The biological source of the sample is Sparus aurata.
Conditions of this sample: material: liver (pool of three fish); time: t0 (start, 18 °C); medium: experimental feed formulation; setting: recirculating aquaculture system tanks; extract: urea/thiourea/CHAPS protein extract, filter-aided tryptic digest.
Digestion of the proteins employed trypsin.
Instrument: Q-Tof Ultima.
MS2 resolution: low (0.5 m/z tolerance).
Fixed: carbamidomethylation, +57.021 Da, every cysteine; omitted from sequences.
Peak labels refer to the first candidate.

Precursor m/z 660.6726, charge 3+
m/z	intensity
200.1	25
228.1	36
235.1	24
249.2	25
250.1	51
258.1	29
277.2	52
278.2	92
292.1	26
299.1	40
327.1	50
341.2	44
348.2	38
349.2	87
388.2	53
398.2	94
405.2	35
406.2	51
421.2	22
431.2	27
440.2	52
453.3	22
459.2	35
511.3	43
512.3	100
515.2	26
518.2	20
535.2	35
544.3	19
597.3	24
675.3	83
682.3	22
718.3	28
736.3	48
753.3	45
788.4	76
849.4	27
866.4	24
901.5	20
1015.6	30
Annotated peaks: 349.2 [y3 +AMK], 512.3 [y4 +Y], 675.3 [y5 +Y], 788.4 [y6 +L], 901.5 [y7 +I], 1015.6 [y8 +N], 406.2 [b3 +NYQ], 535.2 [b4 +E], 682.3 [b5 +F], 753.3 [b6 +A], 866.4 [b7 +L], 597.3 [b10(2+) +VNI], 388.2 [b3-H2O], 518.2 [b4-NH3], 736.3 [b6-NH3], 849.4 [b7-NH3], 250.1 [a2], 278.2 [y2 or b2]
Sequence: NYQEFALVNILYYAMK
P(correct): 0.99
PTMs: none | Molecular formula: C94H138N20O25S | Calculated monoisotopic mass: 1978.9863 Da | Intensity explained: 53% | Bonds covered: 11 of 15 | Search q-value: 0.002 | Observed mass: 1978.996 Da | Order taken from the database: N1-Q3, A14-K16